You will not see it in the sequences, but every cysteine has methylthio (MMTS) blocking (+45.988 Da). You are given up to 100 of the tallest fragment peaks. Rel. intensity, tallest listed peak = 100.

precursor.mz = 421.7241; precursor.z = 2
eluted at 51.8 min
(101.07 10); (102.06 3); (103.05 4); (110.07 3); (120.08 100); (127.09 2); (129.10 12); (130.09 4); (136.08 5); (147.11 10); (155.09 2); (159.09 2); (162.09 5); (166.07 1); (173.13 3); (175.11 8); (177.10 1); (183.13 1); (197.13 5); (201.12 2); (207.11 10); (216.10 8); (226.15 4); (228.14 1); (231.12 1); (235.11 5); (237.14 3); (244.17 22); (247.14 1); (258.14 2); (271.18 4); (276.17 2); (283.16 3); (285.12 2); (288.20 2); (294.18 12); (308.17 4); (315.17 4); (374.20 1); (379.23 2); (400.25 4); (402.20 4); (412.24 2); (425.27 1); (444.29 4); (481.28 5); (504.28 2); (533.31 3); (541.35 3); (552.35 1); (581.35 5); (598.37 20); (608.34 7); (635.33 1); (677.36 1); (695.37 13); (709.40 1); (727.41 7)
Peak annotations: 120.08 -> immonium F; 695.37 -> y6; 294.18 -> y2; 207.11 -> a2; 147.11 -> y1; 216.10 -> internal-SQ; 608.34 -> y5; 235.11 -> b2; 130.09 -> y1-NH3; 315.17 -> internal-SQV; 402.20 -> internal-SSQV; 276.17 -> y2-H2O; 504.28 -> y4-NH3; 677.36 -> y6-H2O; 247.14 -> internal-VF
Possible sequences:
1. FSSQVFK: 85%
Elemental formula: C40H59N9O11
Precursor neutral mass: 841.434 Da

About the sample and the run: The sample was prepared from Gallus gallus. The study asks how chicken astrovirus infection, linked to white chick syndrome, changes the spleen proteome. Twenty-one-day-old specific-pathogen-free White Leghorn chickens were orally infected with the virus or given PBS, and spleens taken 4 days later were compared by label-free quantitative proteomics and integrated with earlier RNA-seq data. Conditions of this sample: strain: specific-pathogen-free White Leghorn; material: spleen; time: 4 days post-infection. The protein sample was treated with trypsin for digestion. Spectrometer: Q Exactive.